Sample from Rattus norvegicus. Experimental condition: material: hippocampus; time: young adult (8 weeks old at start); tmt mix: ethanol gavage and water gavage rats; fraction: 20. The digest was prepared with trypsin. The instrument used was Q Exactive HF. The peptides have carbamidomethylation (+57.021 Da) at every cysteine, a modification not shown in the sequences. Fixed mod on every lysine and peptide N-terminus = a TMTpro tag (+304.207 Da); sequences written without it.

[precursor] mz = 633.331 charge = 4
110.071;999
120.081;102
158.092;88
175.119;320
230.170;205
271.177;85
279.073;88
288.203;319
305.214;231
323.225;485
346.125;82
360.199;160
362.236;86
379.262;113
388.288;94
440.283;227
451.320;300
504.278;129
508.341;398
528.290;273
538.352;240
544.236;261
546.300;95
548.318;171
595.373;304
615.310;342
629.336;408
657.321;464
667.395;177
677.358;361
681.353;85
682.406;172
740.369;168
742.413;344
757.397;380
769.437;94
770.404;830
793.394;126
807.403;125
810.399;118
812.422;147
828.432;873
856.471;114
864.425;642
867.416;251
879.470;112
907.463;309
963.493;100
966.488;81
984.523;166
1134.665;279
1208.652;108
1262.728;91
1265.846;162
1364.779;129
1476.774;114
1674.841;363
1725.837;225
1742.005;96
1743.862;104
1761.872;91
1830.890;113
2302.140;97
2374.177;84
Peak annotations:
y1	451.320
y2	508.341
y3	595.373
y4	682.406
y5	769.437
y6	856.471
b11	1674.841
b12	1761.872
b12-H2O	1743.862
b13-H2O	1830.890
Imm-H	110.071
Imm-F	120.081
tag ion	305.214
ID: EREELIHFSNDSSSSGK
P(correct): 0.90
Not ruled out: nothing close
Share of listed intensity explained: 23%
Bonds covered: 6 of 16
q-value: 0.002
Source protein: Microtubule-associated protein (Map4, A0A8I5ZRQ1)
Position in protein: 397-413
Protein's organism: Rattus norvegicus
Measured neutral mass: 2529.295 Da
Residues whose order the peaks leave open: E1-D11